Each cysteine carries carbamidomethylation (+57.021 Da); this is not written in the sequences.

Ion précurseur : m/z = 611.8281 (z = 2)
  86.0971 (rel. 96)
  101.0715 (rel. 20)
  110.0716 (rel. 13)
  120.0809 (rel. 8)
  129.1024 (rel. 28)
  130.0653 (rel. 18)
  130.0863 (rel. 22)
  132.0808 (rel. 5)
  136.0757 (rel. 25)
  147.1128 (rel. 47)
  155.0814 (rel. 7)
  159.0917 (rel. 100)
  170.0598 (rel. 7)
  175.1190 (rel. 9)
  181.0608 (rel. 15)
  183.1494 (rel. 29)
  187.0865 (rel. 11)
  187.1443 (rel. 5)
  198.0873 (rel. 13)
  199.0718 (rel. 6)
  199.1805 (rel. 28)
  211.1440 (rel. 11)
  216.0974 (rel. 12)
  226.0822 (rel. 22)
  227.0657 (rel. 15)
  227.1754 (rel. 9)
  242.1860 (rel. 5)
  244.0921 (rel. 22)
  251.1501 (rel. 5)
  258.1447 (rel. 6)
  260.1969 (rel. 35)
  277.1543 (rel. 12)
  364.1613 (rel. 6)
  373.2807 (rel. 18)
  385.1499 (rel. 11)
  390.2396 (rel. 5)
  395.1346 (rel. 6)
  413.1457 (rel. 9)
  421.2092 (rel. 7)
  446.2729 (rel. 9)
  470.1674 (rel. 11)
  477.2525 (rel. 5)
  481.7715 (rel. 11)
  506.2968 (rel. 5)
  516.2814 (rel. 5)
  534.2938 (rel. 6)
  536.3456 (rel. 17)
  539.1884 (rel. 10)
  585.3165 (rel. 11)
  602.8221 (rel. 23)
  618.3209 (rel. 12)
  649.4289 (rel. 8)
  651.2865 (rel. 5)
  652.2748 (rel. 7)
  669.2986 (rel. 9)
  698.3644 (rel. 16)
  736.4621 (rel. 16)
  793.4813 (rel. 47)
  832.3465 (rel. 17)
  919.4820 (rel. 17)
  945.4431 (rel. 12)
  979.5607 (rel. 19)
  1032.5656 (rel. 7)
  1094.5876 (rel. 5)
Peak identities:
- 147.11: y1
- 260.20: y2
- 373.28: y3
- 536.35: y4
- 649.43: y5
- 736.46: y6
- 793.48: y7
- 979.56: y8
- 1094.59: y9
- 244.09: b2
- 129.10: y1-H2O
- 130.09: y1-NH3
- 242.19: y2-H2O
- 481.77: y8-NH3++
- 226.08: b2-H2O
- 227.07: b2-NH3
- 413.15: b3-NH3
- 470.17: b4-NH3
- 669.30: b6-H2O
- 945.44: b8-H2O
- 101.07: a1
- 216.10: a2
- 602.82: precursor-H2O++
- 199.18: internal-LL-CO
- 227.18: internal-LL
- 258.14: internal-GSL
- 277.15: internal-LY
- 390.24: internal-LYL
- 421.21: internal-GSLY
- 86.10: imm L/I
- 136.08: imm Y
- 159.09: imm W
Peptide candidates:
  QDWGSLYLLK (confidence 0.99)
PTMs: none
Chemical formula: C58H87N13O16
Error: +1.9 ppm
Backbone bonds with an ion: 9 of 9
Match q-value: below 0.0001
From protein: Beta-hydroxylase, aspartyl/asparaginyl family (MXAN_4419, Q1D433)
Order not fixed by the main ion series: none

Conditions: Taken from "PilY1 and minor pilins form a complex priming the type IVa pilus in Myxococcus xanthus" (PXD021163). Species: Myxococcus xanthus DK 1622. Experimental condition: strain: DK1622 derivative. The proteins underwent trypsin digestion. Analysis was carried out on Q Exactive.